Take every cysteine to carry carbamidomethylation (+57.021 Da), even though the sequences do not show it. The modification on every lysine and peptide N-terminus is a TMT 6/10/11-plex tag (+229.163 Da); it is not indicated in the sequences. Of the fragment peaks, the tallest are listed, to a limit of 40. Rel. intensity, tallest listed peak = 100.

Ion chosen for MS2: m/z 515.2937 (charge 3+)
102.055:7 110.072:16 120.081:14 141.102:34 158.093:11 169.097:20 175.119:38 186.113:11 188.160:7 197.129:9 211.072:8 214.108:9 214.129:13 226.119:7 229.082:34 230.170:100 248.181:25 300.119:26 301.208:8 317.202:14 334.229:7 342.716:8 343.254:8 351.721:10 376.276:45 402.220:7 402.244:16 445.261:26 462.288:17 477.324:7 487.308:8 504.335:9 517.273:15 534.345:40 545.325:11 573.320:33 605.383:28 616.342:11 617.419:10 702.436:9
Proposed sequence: SQQLELVDNLR, 0.99
PTMs: only the fixed ones
Precursor error: +1.6 ppm
Intensity explained: 38%
Cleavages seen: 7 of 10
Measured neutral mass: 1542.859 Da
Ions assigned: 230.170 (tag ion), 175.119 (y1), 573.320 (b3), 445.261 (b2), 402.244 (y3), 517.273 (y4), 317.202 (b1), 158.093 (y1-17), 616.342 (y5), 545.325 (a3), 102.055 (immonium E)

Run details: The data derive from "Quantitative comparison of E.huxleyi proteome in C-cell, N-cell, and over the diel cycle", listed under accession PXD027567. Taxon: Emiliania huxleyi. The sample was digested using trypsin. Instrument used: Q Exactive HF. Fragmentation used: HCD.